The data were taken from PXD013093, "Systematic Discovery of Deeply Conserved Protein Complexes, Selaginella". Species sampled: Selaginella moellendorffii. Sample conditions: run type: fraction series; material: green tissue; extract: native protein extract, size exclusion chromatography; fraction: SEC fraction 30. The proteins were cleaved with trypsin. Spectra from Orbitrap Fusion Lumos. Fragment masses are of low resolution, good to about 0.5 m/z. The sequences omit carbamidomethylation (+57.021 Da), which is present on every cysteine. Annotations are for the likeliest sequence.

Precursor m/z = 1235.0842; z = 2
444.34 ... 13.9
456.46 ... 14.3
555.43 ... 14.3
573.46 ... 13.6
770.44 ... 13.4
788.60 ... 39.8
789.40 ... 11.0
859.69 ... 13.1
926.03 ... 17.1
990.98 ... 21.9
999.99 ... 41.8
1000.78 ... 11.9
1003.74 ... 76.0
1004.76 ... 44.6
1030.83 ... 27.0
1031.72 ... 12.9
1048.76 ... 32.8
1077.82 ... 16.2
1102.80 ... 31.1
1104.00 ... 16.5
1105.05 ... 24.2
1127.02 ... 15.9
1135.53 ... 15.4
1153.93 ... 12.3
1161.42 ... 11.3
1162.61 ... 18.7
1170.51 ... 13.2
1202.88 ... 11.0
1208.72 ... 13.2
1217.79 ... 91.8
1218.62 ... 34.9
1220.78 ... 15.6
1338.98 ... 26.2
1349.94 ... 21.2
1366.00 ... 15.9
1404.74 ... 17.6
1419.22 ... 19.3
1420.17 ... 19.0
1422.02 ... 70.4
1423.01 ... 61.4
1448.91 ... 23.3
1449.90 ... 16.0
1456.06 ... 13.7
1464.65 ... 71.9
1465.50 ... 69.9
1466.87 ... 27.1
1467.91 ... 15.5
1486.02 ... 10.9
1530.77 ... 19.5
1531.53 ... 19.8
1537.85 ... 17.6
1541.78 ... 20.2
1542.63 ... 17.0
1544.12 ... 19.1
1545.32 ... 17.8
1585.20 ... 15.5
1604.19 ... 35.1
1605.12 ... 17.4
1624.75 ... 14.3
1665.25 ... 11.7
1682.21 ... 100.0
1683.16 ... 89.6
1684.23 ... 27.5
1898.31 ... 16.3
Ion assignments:
| m/z | ion |
|---|---|
| 859.69 | y8 |
| 1003.74 | y10 +GS |
| 1102.80 | y11 +V |
| 1217.79 | y12 +D |
| 1422.02 | y14 +GF |
| 1585.20 | y15 +Y |
| 1682.21 | y16 +P |
| 999.99 | y20++ |
| 573.46 | b6 |
| 788.60 | b9 +GGT |
| 1048.76 | b11 +PY |
| 1466.87 | b15 |
| 555.43 | b6-H2O |
| 770.44 | b9-H2O |
| 1030.83 | b11-H2O |
| 1448.91 | b15-H2O |
| 444.34 | a5 |
| 1004.76 | y10 isotope |
| 1218.62 | y12 isotope |
| 1423.01 | y14 isotope |
| 1449.90 | b15-H2O isotope |
| 1467.91 | b15 isotope |
| 1683.16 | y16 isotope |
Possible sequences:
#1 (pyro)-QGM(ox)GVTGGTPYGFDVGSSDQGLVLK, probability 0.90
Elemental formula: C107H165N27O38S
Mass error: +0.4 ppm
Explained intensity: 53%
Bonds covered: 9 of 24
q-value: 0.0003
Neutral mass: 2468.154 Da